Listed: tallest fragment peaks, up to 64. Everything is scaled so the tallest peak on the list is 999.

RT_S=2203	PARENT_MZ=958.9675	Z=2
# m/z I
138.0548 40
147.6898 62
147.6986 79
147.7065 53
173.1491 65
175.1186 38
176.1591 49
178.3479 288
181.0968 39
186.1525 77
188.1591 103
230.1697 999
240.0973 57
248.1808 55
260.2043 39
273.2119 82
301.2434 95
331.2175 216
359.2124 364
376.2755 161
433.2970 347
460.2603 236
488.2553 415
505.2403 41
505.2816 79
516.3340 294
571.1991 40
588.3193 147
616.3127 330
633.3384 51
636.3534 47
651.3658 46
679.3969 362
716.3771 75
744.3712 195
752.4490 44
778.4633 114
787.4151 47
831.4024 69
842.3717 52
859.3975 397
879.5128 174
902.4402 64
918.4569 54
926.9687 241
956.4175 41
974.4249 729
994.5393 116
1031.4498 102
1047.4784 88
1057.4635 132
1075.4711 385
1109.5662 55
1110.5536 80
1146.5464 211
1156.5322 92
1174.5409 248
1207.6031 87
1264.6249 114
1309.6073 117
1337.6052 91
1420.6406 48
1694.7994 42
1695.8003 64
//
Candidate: [+229.1629]-EEQQDDTVYM[+15.9949]GK[+229.1629]
P(correct): 0.99
Other contenders: n/a
Formula: C75[13C]8H131N17[15N]2O30S
Precursor mass error: -1.8 ppm
Cleavages seen: 11 of 11
Precursor neutral mass: 1915.920 Da
Order not shown by the fragments: none
Assignments: 230.1697 intact tag | 331.2175 a1+ | 359.2124 b1+ | 376.2755 y1+ | 433.2970 y2+ | 460.2603 a2+ | 488.2553 b2+ | 516.3340 y3-CH4SO+ | 588.3193 a3+ | 616.3127 b3+ | 679.3969 y4-CH4SO+ | 716.3771 a4+ | 744.3712 b4+ | 778.4633 y5-CH4SO+ | 831.4024 a5+ | 842.3717 b5-NH3+ | 859.3975 b5+ | 879.5128 y6-CH4SO+ | 926.9687 p-CH4SO++ | 956.4175 b6-H2O+ | 974.4249 b6+ | 994.5393 y7-CH4SO+ | 1047.4784 a7+ | 1057.4635 b7-H2O+ | 1075.4711 b7+ | 1109.5662 y8-CH4SO+ | 1146.5464 a8+ | 1156.5322 b8-H2O+ | 1174.5409 b8+ | 1309.6073 a9+ | 1337.6052 b9+ | 1420.6406 b10-CH4SO+

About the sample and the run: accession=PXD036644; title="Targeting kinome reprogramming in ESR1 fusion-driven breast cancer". The study covers Homo sapiens and Mus musculus. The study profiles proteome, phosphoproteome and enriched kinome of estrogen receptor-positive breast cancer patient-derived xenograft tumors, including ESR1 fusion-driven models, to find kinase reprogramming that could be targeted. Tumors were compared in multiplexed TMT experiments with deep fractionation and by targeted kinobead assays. Cryo-pulverized tumors lysed in 8M urea, LysC/trypsin digested, TMT11 labelled, high-pH RP fractionated (96 to 25 fractions); Fe-NTA phosphopeptide enrichment; Easy-nLC 1200 with Orbitrap Fusion Lumos, HCD. Experimental condition: material: patient-derived xenograft tumor; clinical group: ER-positive breast cancer; fraction: 05. Digested with trypsin. Fragmented using HCD.